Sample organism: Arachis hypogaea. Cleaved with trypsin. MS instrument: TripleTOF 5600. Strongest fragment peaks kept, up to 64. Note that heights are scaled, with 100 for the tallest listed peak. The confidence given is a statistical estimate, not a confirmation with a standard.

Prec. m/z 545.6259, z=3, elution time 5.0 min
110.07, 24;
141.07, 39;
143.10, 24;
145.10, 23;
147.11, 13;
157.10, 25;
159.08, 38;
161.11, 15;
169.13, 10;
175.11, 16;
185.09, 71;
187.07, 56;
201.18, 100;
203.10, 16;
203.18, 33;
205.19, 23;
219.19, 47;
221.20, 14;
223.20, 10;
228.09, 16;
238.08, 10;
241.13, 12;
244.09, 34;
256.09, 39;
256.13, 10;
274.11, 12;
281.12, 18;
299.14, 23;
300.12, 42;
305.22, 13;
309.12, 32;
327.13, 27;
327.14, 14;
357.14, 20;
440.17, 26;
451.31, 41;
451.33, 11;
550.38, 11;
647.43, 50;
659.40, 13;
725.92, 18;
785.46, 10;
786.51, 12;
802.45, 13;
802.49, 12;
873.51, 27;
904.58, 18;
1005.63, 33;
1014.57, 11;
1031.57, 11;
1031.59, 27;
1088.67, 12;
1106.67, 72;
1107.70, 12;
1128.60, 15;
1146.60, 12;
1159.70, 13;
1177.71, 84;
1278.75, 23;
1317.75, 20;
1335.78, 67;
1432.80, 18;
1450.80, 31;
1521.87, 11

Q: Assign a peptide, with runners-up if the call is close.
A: (ac)-AADGTATTTRPVK(itraq8), high

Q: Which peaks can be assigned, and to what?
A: {"internal-GT-H2O": 141.07, "a2+": 157.10, "internal-GT": 159.08, "b2+": 185.09, "internal-AD": 187.07, "internal-ADG": 244.09, "b3+": 300.12, "b4+": 357.14, "b5-H2O+": 440.17, "y1+": 451.31, "y2+": 550.38, "y3+": 647.43, "y10-H2O++": 659.40, "y11++": 725.92, "y4-NH3+": 786.51, "y5+": 904.58, "y6+": 1005.63, "y7-H2O+": 1088.67, "y7+": 1106.67, "y8-H2O+": 1159.70, "y8+": 1177.71, "y9+": 1278.75, "y10-H2O+": 1317.75, "y10+": 1335.78, "y11-H2O+": 1432.80, "y11+": 1450.80, "y12+": 1521.87}

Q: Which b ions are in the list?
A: b2, b3 and b4.

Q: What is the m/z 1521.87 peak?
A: The m/z 1521.87 peak is y12+, meaning the last 12 residues (ADGTATTTRPVK), charge 1+.